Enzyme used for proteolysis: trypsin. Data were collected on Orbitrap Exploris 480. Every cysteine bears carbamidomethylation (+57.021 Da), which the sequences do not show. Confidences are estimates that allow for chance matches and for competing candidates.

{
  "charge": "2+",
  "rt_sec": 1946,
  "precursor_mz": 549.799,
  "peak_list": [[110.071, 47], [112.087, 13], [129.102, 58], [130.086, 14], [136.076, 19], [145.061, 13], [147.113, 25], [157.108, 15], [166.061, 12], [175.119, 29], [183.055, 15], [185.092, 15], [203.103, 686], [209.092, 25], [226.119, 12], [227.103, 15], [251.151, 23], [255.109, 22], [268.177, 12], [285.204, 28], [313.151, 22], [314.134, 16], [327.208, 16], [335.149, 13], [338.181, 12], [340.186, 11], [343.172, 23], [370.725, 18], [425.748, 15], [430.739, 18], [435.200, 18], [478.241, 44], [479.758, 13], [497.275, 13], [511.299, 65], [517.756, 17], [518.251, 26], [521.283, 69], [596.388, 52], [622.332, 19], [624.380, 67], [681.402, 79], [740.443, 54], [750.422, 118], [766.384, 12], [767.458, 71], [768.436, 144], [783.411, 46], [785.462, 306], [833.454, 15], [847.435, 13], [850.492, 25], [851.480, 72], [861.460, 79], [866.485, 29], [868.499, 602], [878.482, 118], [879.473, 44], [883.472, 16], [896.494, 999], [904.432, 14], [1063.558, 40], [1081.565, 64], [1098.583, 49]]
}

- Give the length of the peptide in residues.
  10 residues long.

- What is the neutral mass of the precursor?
  It comes to 1097.583 Da, via (m/z − 1.00728) × 2.

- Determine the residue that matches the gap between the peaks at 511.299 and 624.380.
  The peaks are 113.081 apart, matching leucine or isoleucine (L/I) with residue mass 113.084.

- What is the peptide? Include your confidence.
  #1 RKPELGSQPS (99%)

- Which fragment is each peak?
  112.087 Imm-R-NH3 | 145.061 GS internal | 185.092 y_2-H2O | 203.103 y_2 | 209.092 PE-H2O internal | 226.119 QP internal | 227.103 PE internal | 268.177 b_2-NH3 | 285.204 b_2 | 313.151 y_3-H2O | 314.134 y_3-NH3 | 340.186 PEL internal | 497.275 b_9++ | 511.299 b_4 | 596.388 a_5 | 624.380 b_5 | 681.402 b_6 | 740.443 a_7 | 750.422 b_7-H2O | 768.436 b_7 | 868.499 a_8 | 878.482 b_8-H2O | 879.473 b_8-NH3 | 896.494 b_8 | 1098.583 p

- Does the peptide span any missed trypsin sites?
  1: after R1.